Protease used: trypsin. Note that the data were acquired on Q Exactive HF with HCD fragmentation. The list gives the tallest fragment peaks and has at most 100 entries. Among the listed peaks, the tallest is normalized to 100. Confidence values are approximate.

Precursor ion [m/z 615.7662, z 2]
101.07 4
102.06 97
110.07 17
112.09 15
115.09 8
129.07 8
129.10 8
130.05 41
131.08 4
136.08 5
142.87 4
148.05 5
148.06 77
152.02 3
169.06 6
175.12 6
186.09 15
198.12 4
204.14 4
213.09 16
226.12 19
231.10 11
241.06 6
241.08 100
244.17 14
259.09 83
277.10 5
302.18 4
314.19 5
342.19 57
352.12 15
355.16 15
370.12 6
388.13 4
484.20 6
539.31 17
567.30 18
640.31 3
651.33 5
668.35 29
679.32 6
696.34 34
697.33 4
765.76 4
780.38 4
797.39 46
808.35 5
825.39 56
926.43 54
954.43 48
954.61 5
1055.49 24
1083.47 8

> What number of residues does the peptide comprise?
10 residues long.

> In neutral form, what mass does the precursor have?
1229.518 Da, found by subtracting 1.00728 from the m/z and multiplying the difference by 2.

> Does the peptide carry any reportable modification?
The answer is no.

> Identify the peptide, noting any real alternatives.
GQRPQEEEEE
Confidence: very strong, 99%

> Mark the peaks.
immonium Q (101.07) | immonium E (102.06) | immonium R-NH3 (112.09) | y1-H2O (130.05) | y1 (148.06) | b2-NH3 (169.06) | b2 (186.09) | int PQ-CO (198.12) | int PQ (226.12) | y2-H2O (259.09) | y2 (277.10) | a3 (314.19) | b3 (342.19) | int PQE (355.16) | y3-H2O (388.13) | int PQEE (484.20) | a5 (539.31) | b5 (567.30) | a6 (668.35) | b6-NH3 (679.32) | b6 (696.34) | a7 (797.39) | b7-NH3 (808.35) | b7 (825.39) | a8 (926.43) | b8 (954.43) | b9 (1083.47)

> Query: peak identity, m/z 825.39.
m/z: 825.39 | Ion: b7 | Description: the first 7 residues (GQRPQEE), charge 1+